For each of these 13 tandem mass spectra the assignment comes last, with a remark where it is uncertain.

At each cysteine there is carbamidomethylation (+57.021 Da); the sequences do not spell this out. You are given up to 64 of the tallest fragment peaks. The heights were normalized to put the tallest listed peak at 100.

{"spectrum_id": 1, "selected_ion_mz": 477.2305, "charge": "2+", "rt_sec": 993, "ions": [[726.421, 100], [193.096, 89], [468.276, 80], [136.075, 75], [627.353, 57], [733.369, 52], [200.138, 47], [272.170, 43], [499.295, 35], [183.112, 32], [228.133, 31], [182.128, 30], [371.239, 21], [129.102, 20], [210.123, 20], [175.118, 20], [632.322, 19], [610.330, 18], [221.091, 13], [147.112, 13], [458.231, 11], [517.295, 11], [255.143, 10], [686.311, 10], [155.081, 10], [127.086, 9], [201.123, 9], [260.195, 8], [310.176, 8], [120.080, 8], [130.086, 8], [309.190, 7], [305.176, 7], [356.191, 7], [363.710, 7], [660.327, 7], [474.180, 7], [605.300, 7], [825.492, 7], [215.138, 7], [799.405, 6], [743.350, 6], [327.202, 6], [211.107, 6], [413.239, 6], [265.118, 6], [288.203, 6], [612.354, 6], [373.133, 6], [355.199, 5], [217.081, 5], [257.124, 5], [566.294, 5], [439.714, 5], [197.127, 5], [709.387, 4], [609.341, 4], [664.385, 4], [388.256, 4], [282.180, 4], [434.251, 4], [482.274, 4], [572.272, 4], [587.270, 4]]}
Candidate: GYTDEQLK
Confidence: 95%
Molecular formula: C41H64N10O16
Neutral mass: 952.446 Da
Fragment ions:
  147.11 y1
  260.20 y2
  388.26 y3
  517.30 y4
  632.32 y5
  733.37 y6
  221.09 b2
  129.10 y1-H2O
  130.09 y1-NH3
  439.71 y7-H2O++
  193.10 a2
  373.13 DEQ internal
  474.18 TDEQ internal
  136.08 imm Y

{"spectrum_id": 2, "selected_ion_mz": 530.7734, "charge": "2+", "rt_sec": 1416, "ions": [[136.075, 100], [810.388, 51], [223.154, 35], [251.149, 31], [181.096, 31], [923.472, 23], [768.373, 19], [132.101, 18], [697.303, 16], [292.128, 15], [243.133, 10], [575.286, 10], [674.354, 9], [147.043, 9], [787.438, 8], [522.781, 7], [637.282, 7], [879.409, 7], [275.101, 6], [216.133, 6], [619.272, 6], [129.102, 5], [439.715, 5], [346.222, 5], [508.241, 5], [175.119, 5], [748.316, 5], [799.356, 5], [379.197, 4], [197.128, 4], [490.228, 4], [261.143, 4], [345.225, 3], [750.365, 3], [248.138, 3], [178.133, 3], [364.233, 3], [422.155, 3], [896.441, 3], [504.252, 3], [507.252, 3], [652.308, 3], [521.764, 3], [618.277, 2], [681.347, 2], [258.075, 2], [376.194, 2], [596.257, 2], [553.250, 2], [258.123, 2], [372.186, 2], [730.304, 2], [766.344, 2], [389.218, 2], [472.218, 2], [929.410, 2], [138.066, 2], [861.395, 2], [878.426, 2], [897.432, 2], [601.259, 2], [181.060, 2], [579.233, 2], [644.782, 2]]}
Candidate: HLITNFCR
Confidence: 85%
Not ruled out: another sequence or form, probability 15%
Molecular formula: C46H73N15O12S
Neutral mass: 1059.532 Da
Fragment ions:
  175.12 y1
  596.26 y4
  697.30 y5
  810.39 y6
  923.47 y7
  251.15 b2
  364.23 b3
  579.23 y4-NH3
  346.22 b3-H2O
  223.15 a2
  521.76 prec-H2O++

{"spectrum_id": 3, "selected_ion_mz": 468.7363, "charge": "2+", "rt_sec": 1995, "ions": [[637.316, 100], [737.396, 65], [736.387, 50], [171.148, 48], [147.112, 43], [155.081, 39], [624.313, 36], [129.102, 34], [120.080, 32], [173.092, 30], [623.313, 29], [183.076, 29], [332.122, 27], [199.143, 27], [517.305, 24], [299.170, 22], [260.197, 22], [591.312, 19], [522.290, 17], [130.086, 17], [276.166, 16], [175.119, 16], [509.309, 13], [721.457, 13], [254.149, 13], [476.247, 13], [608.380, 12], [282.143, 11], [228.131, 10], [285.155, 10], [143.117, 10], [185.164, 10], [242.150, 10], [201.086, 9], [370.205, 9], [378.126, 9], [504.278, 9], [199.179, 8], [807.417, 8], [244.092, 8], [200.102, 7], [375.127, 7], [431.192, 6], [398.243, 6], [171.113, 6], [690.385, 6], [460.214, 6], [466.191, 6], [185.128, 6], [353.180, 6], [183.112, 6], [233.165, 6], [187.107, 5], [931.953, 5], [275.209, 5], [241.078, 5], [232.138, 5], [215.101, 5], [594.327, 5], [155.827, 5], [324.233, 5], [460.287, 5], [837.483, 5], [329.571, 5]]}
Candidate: unknown
Neutral mass: 935.458 Da

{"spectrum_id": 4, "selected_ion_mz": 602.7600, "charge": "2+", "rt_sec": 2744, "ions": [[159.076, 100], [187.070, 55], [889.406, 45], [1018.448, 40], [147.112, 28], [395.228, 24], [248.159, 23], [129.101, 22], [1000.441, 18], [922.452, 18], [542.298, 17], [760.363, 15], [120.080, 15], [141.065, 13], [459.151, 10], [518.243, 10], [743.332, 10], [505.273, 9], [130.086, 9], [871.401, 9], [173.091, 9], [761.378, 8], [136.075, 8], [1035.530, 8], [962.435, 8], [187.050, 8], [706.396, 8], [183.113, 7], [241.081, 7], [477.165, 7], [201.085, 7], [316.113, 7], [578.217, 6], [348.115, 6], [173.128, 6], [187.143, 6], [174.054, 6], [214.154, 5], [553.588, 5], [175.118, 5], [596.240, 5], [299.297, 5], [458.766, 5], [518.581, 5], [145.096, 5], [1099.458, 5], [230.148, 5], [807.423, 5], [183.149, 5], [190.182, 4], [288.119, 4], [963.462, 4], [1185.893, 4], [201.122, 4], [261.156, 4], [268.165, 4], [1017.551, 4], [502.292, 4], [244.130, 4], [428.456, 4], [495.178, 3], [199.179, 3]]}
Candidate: unassigned
Neutral mass: 1203.505 Da

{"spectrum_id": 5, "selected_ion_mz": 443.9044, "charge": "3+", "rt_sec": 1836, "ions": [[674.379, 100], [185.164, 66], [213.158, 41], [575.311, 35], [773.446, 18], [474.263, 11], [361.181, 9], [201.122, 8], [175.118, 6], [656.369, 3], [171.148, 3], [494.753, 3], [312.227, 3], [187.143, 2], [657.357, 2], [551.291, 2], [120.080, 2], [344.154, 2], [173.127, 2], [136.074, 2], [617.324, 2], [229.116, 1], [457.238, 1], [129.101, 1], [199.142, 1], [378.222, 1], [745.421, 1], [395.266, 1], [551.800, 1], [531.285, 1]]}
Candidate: DLLNEKEAELR
Confidence: 90%
Molecular formula: C56H96N16O21
Neutral mass: 1328.691 Da
Fragment ions:
  175.12 y1
  617.32 y5
  745.42 y6
  494.75 y8++
  551.29 y9++
  229.12 b2
  457.24 b8++
  201.12 a2

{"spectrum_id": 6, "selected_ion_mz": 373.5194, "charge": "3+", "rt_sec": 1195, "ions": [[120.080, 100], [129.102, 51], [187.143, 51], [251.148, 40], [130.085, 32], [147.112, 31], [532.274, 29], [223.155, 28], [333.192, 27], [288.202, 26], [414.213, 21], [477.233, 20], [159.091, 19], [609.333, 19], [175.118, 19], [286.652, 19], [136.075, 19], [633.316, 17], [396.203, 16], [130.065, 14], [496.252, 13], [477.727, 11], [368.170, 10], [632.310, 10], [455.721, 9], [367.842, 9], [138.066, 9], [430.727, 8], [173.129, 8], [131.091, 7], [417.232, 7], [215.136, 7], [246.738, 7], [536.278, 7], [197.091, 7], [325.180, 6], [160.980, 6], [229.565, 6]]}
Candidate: no reliable match
Neutral mass: 1117.536 Da

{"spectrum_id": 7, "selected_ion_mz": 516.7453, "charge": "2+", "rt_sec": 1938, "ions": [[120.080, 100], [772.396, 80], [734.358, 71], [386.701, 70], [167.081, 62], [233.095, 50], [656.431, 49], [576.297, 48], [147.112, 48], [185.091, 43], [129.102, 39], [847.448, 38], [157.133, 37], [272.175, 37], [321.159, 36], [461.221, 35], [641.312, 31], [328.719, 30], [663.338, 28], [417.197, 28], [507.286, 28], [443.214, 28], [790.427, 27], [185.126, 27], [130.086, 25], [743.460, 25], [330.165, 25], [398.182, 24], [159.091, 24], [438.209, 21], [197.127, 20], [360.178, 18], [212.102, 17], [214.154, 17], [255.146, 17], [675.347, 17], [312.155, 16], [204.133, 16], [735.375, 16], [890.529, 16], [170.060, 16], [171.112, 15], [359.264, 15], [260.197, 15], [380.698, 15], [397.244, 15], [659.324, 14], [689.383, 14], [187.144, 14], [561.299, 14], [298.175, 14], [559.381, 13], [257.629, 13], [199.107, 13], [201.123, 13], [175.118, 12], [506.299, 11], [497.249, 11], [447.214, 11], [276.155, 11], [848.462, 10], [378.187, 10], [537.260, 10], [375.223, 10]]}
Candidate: EMPNWVEK
Confidence: 98%
Molecular formula: C46H69N11O14S
Neutral mass: 1031.476 Da
Fragment ions:
  147.11 y1
  276.16 y2
  375.22 y3
  561.30 y4
  675.35 y5
  772.40 y6
  386.70 y6++
  129.10 y1-H2O
  130.09 y1-NH3
  378.19 y6-NH3++
  443.21 y7-H2O++
  233.10 a2
  398.18 PNW internal
  497.25 PNWV internal
  159.09 imm W

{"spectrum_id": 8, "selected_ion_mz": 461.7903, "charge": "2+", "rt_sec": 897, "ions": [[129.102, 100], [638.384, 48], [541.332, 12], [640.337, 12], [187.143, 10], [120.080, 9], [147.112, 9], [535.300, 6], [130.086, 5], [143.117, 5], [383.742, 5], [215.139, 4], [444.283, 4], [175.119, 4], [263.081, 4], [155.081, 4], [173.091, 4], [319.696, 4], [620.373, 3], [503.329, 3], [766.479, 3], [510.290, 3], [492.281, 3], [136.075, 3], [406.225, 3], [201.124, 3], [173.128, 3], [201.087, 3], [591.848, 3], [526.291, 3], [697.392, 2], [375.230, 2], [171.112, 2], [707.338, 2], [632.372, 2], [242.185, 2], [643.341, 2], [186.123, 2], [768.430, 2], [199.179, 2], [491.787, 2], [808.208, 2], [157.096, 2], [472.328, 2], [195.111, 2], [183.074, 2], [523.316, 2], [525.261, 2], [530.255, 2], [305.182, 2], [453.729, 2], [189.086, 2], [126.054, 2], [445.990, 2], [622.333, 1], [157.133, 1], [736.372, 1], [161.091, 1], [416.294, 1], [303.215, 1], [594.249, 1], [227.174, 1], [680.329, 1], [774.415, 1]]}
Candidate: GVKPPPSLK
Confidence: 80%
Not ruled out: another sequence or form, probability 20%
Neutral mass: 921.566 Da
Fragment ions:
  147.11 y1
  444.28 y4
  541.33 y5
  638.38 y6
  319.70 y6++
  766.48 y7
  383.74 y7++
  157.10 b2
  130.09 y1-NH3
  242.19 y2-H2O
  523.32 y5-H2O
  620.37 y6-H2O
  375.23 y7-NH3++
  129.10 a2
  173.13 SL-CO internal
  195.11 PP internal
  201.12 SL internal
  492.28 PPPSL internal

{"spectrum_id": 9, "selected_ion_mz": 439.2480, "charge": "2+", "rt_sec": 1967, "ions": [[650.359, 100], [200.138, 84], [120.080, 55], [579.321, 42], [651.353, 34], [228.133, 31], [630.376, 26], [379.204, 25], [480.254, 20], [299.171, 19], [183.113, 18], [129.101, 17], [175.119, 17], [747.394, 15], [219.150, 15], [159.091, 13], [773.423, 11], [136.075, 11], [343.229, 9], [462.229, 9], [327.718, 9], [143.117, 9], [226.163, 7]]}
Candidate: NLAVTGFR
Confidence: 85%
Not ruled out: another sequence or form, probability 15%
Molecular formula: C39H64N12O11
Neutral mass: 876.481 Da
Fragment ions:
  175.12 y1
  379.20 y3
  480.25 y4
  579.32 y5
  650.36 y6
  228.13 b2
  299.17 b3
  200.14 a2
  120.08 imm F

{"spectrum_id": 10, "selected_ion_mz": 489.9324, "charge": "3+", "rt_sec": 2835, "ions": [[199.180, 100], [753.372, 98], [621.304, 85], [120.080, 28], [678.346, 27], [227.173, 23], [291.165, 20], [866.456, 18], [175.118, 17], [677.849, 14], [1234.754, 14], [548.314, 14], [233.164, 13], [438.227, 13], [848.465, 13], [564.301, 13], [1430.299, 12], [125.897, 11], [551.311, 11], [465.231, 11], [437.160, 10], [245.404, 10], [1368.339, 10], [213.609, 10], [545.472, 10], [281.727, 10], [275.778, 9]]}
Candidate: none found
Neutral mass: 1466.775 Da

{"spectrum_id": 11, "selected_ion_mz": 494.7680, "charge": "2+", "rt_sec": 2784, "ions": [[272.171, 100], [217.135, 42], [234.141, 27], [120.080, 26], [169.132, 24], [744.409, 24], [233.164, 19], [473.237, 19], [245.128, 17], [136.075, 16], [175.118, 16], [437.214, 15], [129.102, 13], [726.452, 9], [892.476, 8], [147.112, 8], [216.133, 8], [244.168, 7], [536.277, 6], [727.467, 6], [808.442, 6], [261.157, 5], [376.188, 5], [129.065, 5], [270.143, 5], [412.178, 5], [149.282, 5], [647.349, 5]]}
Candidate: LMPFIDPR
Confidence: 70%
Not ruled out: another sequence or form, probability 30%
Neutral mass: 987.521 Da
Fragment ions:
  175.12 y1
  272.17 y2
  647.35 y5
  245.13 b2
  217.14 a2
  233.16 FI-CO internal
  261.16 FI internal
  376.19 FID internal
  473.24 PFID internal
  120.08 imm F

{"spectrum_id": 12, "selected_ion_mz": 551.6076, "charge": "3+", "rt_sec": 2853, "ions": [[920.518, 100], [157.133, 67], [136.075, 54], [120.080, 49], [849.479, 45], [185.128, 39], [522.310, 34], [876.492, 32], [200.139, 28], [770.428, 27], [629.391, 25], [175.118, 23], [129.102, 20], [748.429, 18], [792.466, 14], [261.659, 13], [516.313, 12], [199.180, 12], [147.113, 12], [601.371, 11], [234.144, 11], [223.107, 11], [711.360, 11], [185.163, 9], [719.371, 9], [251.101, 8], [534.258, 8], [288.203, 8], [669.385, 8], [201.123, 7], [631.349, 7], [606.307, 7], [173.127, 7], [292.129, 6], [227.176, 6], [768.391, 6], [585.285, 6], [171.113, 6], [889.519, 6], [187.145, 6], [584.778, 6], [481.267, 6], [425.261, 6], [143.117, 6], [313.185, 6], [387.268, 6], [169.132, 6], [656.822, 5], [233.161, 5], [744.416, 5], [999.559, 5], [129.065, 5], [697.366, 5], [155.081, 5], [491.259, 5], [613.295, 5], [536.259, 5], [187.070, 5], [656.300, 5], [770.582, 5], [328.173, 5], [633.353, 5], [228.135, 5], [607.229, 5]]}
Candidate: YSQDEFITFPHLR
Confidence: 95%
Molecular formula: C77H109N19O22
Neutral mass: 1651.801 Da
Fragment ions:
  175.12 y1
  288.20 y2
  425.26 y3
  522.31 y4
  261.66 y4++
  669.39 y5
  770.43 y6
  251.10 b2
  223.11 a2
  120.08 imm F
  136.08 imm Y

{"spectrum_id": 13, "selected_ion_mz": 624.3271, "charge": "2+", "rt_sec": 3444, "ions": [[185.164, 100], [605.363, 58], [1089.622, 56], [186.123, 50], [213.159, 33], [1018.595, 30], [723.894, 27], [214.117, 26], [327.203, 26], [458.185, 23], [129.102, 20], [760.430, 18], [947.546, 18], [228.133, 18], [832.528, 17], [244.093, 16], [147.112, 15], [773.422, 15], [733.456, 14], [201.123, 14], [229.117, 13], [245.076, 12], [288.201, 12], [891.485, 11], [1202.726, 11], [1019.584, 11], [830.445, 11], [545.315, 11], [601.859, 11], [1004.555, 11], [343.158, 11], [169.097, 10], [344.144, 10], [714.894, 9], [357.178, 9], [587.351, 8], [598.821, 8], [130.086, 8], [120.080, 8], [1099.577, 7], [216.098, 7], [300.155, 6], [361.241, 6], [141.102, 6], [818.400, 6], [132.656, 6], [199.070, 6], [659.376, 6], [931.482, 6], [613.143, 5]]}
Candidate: NEIMPIFDLR
Confidence: 60%
Not ruled out: another sequence or form, probability 40%
Neutral mass: 1246.640 Da
Fragment ions:
  288.20 y2
  760.43 y6
  891.49 y7
  1004.56 y8
  244.09 b2
  357.18 b3
  216.10 a2
  120.08 imm F

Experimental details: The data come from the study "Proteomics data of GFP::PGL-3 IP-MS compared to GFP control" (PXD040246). The biological material was derived from Caenorhabditis elegans. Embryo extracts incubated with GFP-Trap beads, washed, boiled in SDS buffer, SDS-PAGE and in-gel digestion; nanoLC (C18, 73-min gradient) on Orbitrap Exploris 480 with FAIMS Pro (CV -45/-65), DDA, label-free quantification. enzyme=trypsin. Measured on Orbitrap Exploris 480 (HCD).